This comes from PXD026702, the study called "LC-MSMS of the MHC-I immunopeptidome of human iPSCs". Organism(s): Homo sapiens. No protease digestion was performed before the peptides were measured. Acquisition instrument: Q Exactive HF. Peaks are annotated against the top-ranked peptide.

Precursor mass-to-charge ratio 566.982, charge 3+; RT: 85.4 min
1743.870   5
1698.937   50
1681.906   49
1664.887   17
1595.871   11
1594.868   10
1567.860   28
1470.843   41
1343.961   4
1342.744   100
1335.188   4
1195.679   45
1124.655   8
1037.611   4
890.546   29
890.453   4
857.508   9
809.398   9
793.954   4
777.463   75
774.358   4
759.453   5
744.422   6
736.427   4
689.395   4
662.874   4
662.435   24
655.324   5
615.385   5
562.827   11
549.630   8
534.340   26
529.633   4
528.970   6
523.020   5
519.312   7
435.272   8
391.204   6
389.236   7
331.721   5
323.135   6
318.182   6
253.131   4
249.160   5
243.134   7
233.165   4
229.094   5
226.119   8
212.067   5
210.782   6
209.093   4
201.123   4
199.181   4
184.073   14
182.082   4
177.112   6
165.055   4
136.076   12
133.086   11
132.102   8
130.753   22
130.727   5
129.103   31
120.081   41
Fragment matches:
- 120.081: immonium F
- 132.102: y1
- 212.067: b2-NH3
- 229.094: b2
- 331.721: y5^2
- 389.236: y6^2
- 435.272: y3
- 519.312: y8^2
- 528.970: y13^3
- 534.340: y4
- 562.827: y9^2
- 662.435: y5
- 662.874: y11-H2O^2
- 759.453: y6-H2O
- 777.463: y6
- 809.398: b7
- 890.546: y7
- 1037.611: y8
- 1124.655: y9
- 1195.679: y10
- 1342.744: y11
- 1470.843: y12
- 1698.937: p
Proposed sequence: NNKFASFIDKVRFL
Confidence in the match: almost certain, 99%
Alternatives: none close
Mods: none; Matched intensity: 59%; Bond coverage: 12 of 13; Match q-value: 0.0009; Precursor neutral mass: 1697.924 Da